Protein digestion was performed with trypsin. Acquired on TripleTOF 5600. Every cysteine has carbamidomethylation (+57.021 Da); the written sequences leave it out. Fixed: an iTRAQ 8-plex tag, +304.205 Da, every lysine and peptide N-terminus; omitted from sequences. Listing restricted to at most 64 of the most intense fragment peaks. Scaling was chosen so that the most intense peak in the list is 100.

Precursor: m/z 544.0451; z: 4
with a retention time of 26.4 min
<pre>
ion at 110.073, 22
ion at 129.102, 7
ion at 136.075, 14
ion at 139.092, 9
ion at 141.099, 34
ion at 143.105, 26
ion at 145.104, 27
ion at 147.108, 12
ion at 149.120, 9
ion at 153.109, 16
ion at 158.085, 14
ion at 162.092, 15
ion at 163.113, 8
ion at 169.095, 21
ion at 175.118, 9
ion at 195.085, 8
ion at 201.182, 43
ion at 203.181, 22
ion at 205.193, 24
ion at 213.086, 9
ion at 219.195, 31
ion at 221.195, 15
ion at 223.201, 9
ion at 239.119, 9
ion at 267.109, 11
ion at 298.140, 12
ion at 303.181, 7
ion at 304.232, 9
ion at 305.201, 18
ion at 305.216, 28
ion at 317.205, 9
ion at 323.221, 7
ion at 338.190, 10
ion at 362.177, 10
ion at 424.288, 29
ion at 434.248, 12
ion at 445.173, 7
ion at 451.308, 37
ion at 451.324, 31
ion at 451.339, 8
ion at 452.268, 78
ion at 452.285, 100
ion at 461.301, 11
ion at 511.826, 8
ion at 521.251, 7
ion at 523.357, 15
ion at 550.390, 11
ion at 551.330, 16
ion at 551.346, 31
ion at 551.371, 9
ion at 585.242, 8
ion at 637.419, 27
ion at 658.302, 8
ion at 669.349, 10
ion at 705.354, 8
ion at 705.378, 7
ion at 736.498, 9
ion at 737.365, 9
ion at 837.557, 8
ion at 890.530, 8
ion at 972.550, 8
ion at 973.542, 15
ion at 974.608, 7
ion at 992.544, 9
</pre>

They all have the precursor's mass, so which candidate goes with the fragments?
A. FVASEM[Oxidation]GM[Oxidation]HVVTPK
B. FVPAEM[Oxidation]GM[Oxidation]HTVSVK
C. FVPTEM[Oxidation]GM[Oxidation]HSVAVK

Candidate B.

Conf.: almost certain
Fragment matches:
immonium H	110.073
internal-PAE	298.140
whole tag	305.216
a1	424.288
y1	451.324
b1	452.285
a2	523.357
y2	550.390
b2	551.346
y3	637.419
y4	736.498
y5	837.557
y6	974.608